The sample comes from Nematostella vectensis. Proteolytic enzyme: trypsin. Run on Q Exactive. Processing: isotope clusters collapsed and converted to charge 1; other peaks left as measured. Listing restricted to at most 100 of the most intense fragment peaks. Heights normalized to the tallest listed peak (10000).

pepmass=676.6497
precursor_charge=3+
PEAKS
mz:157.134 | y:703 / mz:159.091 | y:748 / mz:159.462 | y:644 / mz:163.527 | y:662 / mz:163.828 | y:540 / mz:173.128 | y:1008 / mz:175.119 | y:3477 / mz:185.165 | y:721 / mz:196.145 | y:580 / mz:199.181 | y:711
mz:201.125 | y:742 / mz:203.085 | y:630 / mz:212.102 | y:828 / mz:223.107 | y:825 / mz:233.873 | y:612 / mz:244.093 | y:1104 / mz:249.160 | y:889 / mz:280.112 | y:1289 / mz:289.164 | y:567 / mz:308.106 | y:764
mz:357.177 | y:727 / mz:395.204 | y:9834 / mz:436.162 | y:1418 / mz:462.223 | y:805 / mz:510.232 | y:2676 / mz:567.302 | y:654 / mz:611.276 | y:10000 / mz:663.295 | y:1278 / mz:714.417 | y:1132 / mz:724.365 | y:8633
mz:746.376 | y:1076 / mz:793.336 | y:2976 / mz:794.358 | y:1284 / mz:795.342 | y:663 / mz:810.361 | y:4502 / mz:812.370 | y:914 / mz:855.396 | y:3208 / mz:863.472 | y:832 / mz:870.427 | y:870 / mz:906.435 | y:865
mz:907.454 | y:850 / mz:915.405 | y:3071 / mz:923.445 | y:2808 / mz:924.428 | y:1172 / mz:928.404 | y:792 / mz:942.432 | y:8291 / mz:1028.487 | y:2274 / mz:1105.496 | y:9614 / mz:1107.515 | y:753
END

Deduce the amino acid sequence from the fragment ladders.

From precursor m/z 676.6497 and charge 3+, the neutral mass comes to 2026.927 Da.

Start at 19.018 (water plus a proton) and follow the y series from the C-terminus:
y1 175.119: +156.101 = R
y3 395.204: +220.085 = a gap consistent with G + Y
y4 510.232: +115.028 = D
y5 611.276: +101.044 = T
y6 724.365: +113.089 = L/I
y7 855.396: +131.031 = M
y8 942.432: +87.036 = S
y9 1105.496: +163.064 = Y
From the final y ion to the full peptide (MH+): 922.44 = a stretch that the mass alone does not identify

b ions: N-terminus first, starting mass one proton (1.007):
b2 308.106: +307.099 = a gap consistent with C(+57.02) + F
b3 436.162: +128.056 = Q
b5 663.295: +227.133 = a gap consistent with A + R, or L/I + N, or Q + V
b6 810.361: +147.066 = F
b7 923.445: +113.084 = L/I

Result: [307.099 Da]Q[227.133 Da]FLYSMLTD[220.085 Da]R, incomplete where a mass is shown. Any L could be I.

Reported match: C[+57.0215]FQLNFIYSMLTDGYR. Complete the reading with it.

- C[+57.0215]F: calculated 307.099, observed 307.099
- LN: calculated 227.127, observed 227.133
- GY: calculated 220.085, observed 220.085
The peptide's calculated mass is 2026.928 Da.

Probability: 99%
Explained peaks:
mz,ion
175.119,y1
280.112,a2
308.106,b2
395.204,y3
436.162,b3
510.232,y4
611.276,y5
663.295,b5
724.365,y6
793.336,b6-17
810.361,b6
855.396,y7
923.445,b7
924.428,y8-18
942.432,y8
1105.496,y9